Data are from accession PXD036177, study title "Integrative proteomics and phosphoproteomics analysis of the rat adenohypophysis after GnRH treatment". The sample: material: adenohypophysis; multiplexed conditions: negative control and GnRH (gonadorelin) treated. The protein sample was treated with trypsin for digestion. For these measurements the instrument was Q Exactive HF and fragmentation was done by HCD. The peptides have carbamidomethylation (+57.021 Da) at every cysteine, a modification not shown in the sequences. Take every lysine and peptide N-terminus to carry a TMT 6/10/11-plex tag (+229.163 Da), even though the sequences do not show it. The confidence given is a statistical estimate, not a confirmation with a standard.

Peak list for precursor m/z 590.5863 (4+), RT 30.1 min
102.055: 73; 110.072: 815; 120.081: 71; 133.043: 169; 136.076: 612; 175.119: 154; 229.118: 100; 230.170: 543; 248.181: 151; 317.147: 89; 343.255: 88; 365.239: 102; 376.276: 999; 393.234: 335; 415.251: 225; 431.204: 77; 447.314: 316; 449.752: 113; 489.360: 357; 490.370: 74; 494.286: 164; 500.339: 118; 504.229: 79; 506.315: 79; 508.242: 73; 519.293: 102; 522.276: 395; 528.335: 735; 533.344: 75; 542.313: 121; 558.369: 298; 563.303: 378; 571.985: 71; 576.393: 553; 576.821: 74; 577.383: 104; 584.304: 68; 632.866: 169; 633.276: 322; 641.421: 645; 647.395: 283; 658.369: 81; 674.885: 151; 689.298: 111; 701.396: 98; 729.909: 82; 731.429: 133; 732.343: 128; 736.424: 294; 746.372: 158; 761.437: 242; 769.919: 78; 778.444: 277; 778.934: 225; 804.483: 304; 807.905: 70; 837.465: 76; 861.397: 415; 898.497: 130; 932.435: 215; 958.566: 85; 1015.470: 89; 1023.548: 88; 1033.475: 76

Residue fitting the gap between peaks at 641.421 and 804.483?
The separation is 163.062, consistent with tyrosine (Y) at residue mass 163.063.

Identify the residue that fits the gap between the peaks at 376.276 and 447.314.
Difference 71.038, in line with alanine (A) (residue mass 71.037).

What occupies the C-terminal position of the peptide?
It is lysine (K).

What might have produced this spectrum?
ANIIYPGHGPVIHNAEAK (high)

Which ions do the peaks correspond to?
y1 +K	376.28
y2 +A	447.31
y4 +AE	647.40
y5 +N	761.44
y6 +H	898.50
y6^2+	449.75
y10^2+	632.87
y11^2+ +H	701.40
y12^2+ +G	729.91
y13^3+ +P	519.29
b2 +AN	415.25
b3 +I	528.34
b4 +I	641.42
b5 +Y	804.48
b7 +PG	958.57
b9^2+ +HG	576.82
b11^2+ +PV	674.89
b12^2+ +I	731.43
y13-17^2+	769.92
a3	500.34
E immonium	102.06
H immonium	110.07
Y immonium	136.08
cleaved tag	230.17
Probably co-isolated: NCELDATCSIK/3 at m/z 590.31, with y2 489.36, y3 576.39, y4 736.42, b4 746.37, b5 861.40, b6 932.44